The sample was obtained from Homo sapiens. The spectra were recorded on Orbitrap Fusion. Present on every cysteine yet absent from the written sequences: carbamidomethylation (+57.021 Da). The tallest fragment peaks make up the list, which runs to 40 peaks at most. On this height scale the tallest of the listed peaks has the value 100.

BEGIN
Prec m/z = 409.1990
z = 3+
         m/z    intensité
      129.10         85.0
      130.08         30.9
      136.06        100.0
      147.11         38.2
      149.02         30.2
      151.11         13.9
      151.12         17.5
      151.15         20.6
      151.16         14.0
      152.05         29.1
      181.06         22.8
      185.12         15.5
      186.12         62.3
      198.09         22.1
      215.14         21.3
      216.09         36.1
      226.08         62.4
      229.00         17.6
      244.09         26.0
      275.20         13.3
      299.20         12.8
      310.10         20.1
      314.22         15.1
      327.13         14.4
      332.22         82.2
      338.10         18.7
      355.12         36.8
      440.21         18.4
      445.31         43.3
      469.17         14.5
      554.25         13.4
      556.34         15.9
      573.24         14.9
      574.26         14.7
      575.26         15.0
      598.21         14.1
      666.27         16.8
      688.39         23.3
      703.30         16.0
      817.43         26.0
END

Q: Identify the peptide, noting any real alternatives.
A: IS[Phospho]QENEIGKK
Estimated confidence: 99%

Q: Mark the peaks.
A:
147.11,y1 +K
275.20,y2 +K
332.22,y3 +G
445.31,y4 +I
688.39,y6 +NE
817.43,y7 +E
129.10,y1-18
130.08,y1-17
314.22,y3-18
556.34,y5-18
440.21,b4-98
554.25,b5-98
299.20,IGK internal

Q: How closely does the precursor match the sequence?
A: That is an error of 0.0 ppm, since the calculated m/z is 409.1990.

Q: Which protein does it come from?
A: Nibrin (NBN, O60934), residues 614 to 623.